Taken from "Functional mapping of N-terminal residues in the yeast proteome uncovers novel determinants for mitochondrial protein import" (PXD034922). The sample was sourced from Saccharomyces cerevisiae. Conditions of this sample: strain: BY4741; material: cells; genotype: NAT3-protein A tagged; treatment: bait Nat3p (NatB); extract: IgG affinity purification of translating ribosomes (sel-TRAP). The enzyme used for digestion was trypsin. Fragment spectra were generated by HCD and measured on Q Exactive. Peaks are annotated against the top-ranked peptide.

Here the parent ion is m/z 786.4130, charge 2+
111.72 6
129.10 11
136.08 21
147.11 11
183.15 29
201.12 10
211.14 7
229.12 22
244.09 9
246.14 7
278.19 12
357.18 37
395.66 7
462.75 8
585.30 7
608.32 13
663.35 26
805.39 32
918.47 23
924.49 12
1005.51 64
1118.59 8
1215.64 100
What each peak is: 147.11 (y1) | 805.39 (y7) | 918.47 (y8) | 1005.51 (y9) | 1118.59 (y10) | 1215.64 (y11) | 608.32 (y11++) | 229.12 (b2) | 357.18 (b3) | 129.10 (y1-H2O) | 663.35 (y12-H2O++) | 201.12 (a2) | 183.15 (int. PI-CO) | 211.14 (int. PI) | 244.09 (int. DQ)
Peptide call: IDQPISIDETELAK
Estimated confidence: 99%
Alternative assignments: nothing close
Molecular formula: C68H114N16O26; Monoisotopic mass: 1570.8090 Da; Mass error: +1.5 ppm; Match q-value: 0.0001; Observed mass: 1570.811 Da